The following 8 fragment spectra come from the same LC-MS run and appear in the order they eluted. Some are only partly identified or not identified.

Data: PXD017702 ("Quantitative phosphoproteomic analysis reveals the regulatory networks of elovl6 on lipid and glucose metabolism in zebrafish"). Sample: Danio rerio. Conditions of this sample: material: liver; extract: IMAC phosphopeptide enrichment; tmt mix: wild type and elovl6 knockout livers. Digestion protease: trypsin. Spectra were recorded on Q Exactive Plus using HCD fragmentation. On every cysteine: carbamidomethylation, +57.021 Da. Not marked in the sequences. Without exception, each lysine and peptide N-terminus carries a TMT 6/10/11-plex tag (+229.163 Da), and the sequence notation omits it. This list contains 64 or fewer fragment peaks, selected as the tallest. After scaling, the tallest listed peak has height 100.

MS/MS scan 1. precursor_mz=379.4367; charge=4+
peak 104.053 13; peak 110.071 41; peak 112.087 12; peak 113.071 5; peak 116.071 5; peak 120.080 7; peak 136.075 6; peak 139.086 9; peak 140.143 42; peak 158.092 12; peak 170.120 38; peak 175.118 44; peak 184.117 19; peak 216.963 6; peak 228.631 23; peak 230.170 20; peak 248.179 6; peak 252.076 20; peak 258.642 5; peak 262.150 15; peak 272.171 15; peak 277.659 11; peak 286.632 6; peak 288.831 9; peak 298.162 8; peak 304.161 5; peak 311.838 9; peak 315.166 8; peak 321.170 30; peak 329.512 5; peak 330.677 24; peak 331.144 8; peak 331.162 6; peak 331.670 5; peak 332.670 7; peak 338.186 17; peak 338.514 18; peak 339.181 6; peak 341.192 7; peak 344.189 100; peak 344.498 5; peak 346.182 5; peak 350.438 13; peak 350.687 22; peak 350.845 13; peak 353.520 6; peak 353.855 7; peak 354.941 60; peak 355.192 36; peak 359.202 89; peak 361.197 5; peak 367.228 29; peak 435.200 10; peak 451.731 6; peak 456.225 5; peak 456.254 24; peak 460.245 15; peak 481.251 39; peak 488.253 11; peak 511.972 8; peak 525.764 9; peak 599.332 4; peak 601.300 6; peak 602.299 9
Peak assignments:
y1	175.118
y2	262.150
y3	359.202
y4	456.254
y4 2+	228.631
b1	367.228
b1 2+	184.117
b5 3+	298.162
y1-NH3	158.092
y3-H2O	341.192
y6-H3PO4 2+	331.670
y8-H3PO4 2+	460.245
y9-H3PO4 2+	525.764
b6-H3PO4 2+	481.251
p-H3PO4 4+	354.941
imm M	104.053
imm H	110.071
imm R-NH3	112.087
whole tag	230.170
p-H3PO4 4+ isotope	355.192
Suggested sequence: HMTRHS[Phospho]PPSR
Est. probability: 98%
Close rivals: n/a
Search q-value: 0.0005

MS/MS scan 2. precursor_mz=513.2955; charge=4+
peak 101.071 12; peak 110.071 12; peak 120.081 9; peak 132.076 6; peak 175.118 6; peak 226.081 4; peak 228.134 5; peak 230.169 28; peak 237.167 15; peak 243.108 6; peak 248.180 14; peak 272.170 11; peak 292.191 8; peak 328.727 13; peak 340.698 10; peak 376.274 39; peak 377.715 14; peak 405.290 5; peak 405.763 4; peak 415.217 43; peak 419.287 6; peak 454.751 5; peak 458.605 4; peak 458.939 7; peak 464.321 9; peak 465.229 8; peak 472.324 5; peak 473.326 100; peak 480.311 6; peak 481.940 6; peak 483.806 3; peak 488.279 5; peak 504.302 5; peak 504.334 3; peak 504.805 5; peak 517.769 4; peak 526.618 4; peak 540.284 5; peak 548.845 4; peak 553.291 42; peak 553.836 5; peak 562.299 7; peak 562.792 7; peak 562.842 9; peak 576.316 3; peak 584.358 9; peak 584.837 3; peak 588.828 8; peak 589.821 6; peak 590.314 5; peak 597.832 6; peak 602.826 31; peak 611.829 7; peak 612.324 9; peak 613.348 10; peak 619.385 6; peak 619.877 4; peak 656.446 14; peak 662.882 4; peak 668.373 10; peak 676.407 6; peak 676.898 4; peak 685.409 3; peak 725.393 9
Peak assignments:
y1	376.274
y2	473.326
y2 2+	237.167
b2 2+	377.715
b4 2+	454.751
b6 2+	562.299
b7 2+	611.829
b8 2+	668.373
b9 2+	725.393
y3-NH3	584.358
b2-H3PO4	656.446
b2-H3PO4 2+	328.727
b4-H3PO4 2+	405.763
b6-H2O 2+	553.291
b7-H3PO4 2+	562.842
b7-H2O 2+	602.826
b8-H3PO4 2+	619.385
b9-H3PO4 2+	676.407
internal-LN	228.134
internal-NQ	243.108
imm Q	101.071
whole tag	230.169
Suggested sequence: KS[Phospho]PGNTVLNQPK
Est. probability: 99%
Close rivals: n/a
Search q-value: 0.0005

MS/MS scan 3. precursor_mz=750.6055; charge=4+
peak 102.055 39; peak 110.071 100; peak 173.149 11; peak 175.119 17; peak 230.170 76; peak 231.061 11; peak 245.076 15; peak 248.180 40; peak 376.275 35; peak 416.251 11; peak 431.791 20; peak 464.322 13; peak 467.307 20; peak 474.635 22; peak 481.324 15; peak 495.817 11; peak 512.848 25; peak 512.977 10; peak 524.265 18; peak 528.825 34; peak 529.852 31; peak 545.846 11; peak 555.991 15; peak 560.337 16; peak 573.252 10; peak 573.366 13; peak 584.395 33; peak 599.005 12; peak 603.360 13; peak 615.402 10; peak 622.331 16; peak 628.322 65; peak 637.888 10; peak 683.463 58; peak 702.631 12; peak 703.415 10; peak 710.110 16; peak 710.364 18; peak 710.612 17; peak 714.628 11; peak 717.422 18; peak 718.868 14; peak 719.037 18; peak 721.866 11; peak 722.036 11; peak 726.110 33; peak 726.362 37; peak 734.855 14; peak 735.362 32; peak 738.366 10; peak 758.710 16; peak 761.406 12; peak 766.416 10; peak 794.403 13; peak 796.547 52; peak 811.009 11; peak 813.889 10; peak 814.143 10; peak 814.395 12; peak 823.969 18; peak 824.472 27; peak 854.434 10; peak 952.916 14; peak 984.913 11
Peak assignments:
y1	175.119
y5	628.322
y9 2+	573.252
b4	584.395
b5	683.463
b6	796.547
b7 2+	467.307
b8 2+	495.817
b9 2+	560.337
b13 2+	761.406
y9-H3PO4 2+	524.265
y18-H3PO4 2+	984.913
p-H3PO4 4+	726.110
imm E	102.055
imm H	110.071
whole tag	230.170
p-H3PO4 4+ isotope	726.362
Suggested sequence: LGLAVIHGEAESDM[Oxidation]ADGRHS[Phospho]PPCVR
Est. probability: 90%
Close rivals: n/a
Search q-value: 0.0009

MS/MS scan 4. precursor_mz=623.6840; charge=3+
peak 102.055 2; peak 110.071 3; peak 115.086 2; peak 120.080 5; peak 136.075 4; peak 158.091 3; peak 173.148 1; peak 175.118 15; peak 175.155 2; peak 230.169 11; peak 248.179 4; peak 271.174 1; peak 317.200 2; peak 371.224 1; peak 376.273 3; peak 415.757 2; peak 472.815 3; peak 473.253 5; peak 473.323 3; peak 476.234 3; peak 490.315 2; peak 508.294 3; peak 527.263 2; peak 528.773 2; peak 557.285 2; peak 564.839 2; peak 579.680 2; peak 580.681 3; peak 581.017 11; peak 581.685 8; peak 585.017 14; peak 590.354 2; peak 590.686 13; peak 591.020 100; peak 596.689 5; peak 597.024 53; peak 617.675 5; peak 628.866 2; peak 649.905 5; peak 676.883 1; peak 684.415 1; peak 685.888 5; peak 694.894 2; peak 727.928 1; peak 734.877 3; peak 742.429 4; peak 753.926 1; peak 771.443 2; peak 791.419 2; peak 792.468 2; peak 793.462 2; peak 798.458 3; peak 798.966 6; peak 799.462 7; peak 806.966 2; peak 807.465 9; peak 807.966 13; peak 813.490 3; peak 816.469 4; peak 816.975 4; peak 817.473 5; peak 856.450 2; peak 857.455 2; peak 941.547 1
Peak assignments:
y1	175.118
y7	813.490
y8	941.547
y9 2+	649.905
b1	317.200
b5 2+	528.773
b6 2+	557.285
b9 2+	734.877
b10 2+	791.419
y1-NH3	158.091
y2-NH3	271.174
y10-H3PO4 2+	684.415
y11-H3PO4 2+	727.928
b3-H3PO4	473.253
b4-H3PO4 2+	415.757
b6-H3PO4 2+	508.294
b7-H3PO4 2+	564.839
b8-H3PO4 2+	628.866
b9-H3PO4 2+	685.888
b10-H3PO4 2+	742.429
b11-H3PO4 2+	798.966
p-H3PO4 3+	591.020
p-H2O 3+	617.675
whole tag	230.169
b11-H3PO4 2+ isotope	799.462
Suggested sequence: SSS[Phospho]KQGLQNLLR
Est. probability: 90%
Close rivals: SS[Phospho]SKQGLQNLLR, probability 5%
The site of the modification is ambiguous.
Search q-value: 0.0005

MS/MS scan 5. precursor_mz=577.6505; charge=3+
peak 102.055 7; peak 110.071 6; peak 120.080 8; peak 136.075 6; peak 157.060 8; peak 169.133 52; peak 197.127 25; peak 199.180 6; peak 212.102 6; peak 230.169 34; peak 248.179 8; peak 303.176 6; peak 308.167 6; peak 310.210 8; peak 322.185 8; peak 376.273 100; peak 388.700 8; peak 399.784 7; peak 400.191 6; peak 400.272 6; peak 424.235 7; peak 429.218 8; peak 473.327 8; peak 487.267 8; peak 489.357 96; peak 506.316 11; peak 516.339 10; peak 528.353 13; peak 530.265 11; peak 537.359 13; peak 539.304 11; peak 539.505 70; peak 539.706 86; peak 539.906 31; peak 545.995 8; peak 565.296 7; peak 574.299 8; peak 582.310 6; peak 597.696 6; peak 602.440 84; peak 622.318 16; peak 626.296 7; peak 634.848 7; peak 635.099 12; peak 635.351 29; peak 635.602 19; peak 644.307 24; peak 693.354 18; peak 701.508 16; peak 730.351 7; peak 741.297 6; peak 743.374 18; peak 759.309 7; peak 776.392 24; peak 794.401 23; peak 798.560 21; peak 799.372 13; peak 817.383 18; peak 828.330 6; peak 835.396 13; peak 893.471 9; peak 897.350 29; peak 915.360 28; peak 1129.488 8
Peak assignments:
y1	376.273
y2	489.357
y3	602.440
y4	701.508
y5	798.560
y5 2+	399.784
b5	759.309
b9	1129.488
b3-H3PO4	487.267
b4-H3PO4	574.299
b5-H2O	741.297
b6-H2O	828.330
b7-H3PO4	835.396
b7-H2O	915.360
internal-PVL	310.210
whole tag	230.169
Suggested sequence: TS[Phospho]SSSSSPVLLK
Est. probability: 40%
Close rivals: TSS[Phospho]SSSSPVLLK, probability 35%; T[Phospho]SSSSSSPVLLK, probability 10%; TSSS[Phospho]SSSPVLLK, probability 5%
The site of the modification is ambiguous.

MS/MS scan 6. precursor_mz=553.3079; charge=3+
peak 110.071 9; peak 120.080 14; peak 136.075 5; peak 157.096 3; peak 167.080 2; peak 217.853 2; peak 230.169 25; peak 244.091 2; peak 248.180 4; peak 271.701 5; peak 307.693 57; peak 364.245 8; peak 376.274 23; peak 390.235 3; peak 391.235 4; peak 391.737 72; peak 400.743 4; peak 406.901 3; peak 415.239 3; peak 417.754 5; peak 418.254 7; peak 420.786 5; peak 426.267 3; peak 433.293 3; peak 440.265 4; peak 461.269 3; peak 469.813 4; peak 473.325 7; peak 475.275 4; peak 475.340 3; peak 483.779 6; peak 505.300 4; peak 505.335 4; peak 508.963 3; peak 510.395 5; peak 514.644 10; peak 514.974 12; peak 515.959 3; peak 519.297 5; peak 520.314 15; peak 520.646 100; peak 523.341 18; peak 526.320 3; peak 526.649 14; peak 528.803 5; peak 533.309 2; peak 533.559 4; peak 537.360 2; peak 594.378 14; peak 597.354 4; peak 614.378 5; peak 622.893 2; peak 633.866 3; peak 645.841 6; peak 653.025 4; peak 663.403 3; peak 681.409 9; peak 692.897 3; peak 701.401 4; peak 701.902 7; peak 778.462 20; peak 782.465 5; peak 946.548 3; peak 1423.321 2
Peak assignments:
y1	376.274
y2	523.341
y3	594.378
y4	681.409
y5	778.462
b3	614.378
b3 2+	307.693
y2-H2O	505.335
y4-H2O	663.403
y7-H3PO4	946.548
b3-NH3	597.354
b5-H3PO4	782.465
b5-H3PO4 2+	391.737
b6-H3PO4 2+	440.265
b7-H3PO4 2+	483.779
b8-H3PO4 2+	519.297
p-H3PO4 3+	520.646
imm F	120.080
whole tag	230.169
Suggested sequence: RIDVS[Phospho]PSAFK
Est. probability: 99%
Close rivals: n/a
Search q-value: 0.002

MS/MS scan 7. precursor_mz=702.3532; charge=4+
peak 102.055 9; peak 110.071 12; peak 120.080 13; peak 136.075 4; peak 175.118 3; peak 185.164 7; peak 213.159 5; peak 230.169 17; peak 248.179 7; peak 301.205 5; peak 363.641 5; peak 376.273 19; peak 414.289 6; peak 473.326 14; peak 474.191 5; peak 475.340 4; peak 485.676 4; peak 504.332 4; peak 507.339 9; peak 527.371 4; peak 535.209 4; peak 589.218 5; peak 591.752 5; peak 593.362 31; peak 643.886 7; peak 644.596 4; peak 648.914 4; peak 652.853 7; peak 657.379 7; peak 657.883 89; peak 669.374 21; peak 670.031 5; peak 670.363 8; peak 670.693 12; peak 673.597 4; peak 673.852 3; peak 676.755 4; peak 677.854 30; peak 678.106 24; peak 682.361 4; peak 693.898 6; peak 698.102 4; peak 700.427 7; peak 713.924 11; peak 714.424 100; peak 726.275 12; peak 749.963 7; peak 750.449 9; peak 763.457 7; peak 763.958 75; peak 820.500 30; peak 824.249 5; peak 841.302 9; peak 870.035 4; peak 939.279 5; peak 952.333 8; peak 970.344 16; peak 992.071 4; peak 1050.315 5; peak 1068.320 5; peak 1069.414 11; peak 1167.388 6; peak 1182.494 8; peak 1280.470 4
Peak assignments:
y6	824.249
y7	939.279
y8	1068.320
y9	1167.388
y10	1280.470
b1	301.205
b2	414.289
b3	527.371
b5 2+	507.339
b7 2+	593.362
b8 2+	657.883
b9 2+	714.424
b10 2+	763.958
b11 2+	820.500
b12 2+	870.035
b14 2+	992.071
y4-H3PO4	474.191
y5-H3PO4	589.218
y6-H3PO4	726.275
y6-H3PO4 2+	363.641
y7-H3PO4	841.302
y8-H3PO4	970.344
y8-H2O	1050.315
y8-H3PO4 2+	485.676
y9-H3PO4	1069.414
y9-H3PO4 2+	535.209
y10-H3PO4	1182.494
y10-H3PO4 2+	591.752
p-H3PO4 4+	677.854
internal-LV-CO	185.164
internal-LV	213.159
imm E	102.055
imm H	110.071
whole tag	230.169
p-H3PO4 4+ isotope	678.106
Suggested sequence: ALLEKGDELVLVEDHDRDS[Phospho]D
Est. probability: 99%
Close rivals: n/a
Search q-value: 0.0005

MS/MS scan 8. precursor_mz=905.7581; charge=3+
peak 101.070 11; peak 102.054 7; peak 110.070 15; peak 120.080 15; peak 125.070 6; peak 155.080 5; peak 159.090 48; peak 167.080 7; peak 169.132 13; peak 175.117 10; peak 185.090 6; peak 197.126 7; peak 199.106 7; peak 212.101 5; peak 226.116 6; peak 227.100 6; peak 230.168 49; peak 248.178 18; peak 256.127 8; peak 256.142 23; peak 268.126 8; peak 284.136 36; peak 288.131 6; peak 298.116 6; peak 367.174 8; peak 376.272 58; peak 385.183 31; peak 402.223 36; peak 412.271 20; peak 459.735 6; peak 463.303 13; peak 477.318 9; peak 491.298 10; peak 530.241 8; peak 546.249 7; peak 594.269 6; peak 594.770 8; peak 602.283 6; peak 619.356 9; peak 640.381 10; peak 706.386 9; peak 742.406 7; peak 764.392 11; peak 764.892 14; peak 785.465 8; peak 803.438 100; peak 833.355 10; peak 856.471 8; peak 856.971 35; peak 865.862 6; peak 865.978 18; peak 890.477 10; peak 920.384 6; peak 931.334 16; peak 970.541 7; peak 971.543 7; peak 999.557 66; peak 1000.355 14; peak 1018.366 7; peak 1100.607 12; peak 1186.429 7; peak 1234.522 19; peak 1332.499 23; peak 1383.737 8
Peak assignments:
y1	376.272
y2	491.298
y3	619.356
y4	706.386
y5	803.438
y5 2+	402.223
y7	999.557
y8	1100.607
y10	1383.737
b6	931.334
b7	1018.366
b9	1332.499
b3-H3PO4	546.249
b6-H3PO4	833.355
b7-H3PO4	920.384
b7-H2O	1000.355
b8-H2O	1186.429
b9-H3PO4	1234.522
internal-PS-H2O	167.080
internal-PV-CO	169.132
internal-PS	185.090
internal-PV	197.126
internal-TP	199.106
internal-QP	226.116
internal-PW-CO	256.142
internal-PW	284.136
internal-WT	288.131
internal-PWT-H2O	367.174
internal-PWT	385.183
imm Q	101.070
imm W	159.090
whole tag	230.168
Suggested sequence: SCS[Phospho]TADSWQPWTPVPSQDK
Est. probability: 60%
Close rivals: S[Phospho]CSTADSWQPWTPVPSQDK, probability 25%; SCST[Phospho]ADSWQPWTPVPSQDK, probability 15%
The site of the modification is ambiguous.